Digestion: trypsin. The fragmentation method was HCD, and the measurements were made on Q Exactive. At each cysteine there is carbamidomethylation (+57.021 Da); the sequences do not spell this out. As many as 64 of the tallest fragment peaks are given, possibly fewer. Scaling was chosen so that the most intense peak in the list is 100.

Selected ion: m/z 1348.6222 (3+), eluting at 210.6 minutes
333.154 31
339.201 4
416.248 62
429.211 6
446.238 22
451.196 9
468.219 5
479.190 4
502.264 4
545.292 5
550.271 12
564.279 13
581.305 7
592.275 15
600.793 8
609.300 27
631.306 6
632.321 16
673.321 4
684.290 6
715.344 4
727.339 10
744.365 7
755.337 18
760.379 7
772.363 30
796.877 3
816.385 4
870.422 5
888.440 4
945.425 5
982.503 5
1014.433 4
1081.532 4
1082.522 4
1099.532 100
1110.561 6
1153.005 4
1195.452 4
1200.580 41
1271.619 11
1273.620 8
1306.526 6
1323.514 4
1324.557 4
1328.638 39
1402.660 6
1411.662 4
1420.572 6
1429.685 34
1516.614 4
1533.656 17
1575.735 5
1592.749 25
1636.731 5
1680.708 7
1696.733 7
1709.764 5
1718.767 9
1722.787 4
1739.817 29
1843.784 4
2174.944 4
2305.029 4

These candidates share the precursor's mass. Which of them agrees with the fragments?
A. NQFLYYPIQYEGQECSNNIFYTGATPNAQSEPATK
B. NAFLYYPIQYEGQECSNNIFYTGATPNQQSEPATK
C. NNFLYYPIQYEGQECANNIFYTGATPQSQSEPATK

It is B, NAFLYYPIQYEGQECSNNIFYTGATPNQQSEPATK. Count the b and y ions that match: 5 for A, 26 for B and 5 for C.

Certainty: 0.99
Assigned peaks: b3 at 333.154, internal PIQ at 339.201, y4 at 416.248, b4-NH3 at 429.211, b4 at 446.238, internal PNQQ at 468.219, internal YPIQ at 502.264, y5 at 545.292, y10^2 at 550.271, a5 at 581.305, b5-NH3 at 592.275, y11^2 at 600.793, b5 at 609.300, internal PIQYE at 631.306, y6 at 632.321, internal PNQQSE at 684.290, y14^2 at 715.344, a6 at 744.365, b6-NH3 at 755.337, y7 at 760.379, b6 at 772.363, y15^2 at 796.877, y8 at 888.440, b8 at 982.503, y10-H2O at 1081.532, y10 at 1099.532, b9 at 1110.561, y11 at 1200.580, y12 at 1271.619, b10 at 1273.620, y13 at 1328.638, b11 at 1402.660, y14-H2O at 1411.662, y14 at 1429.685, y15 at 1592.749, y29^2 at 1636.731, y30-NH3^2 at 1709.764, y16-NH3 at 1722.787, y16 at 1739.817, b19 at 2305.029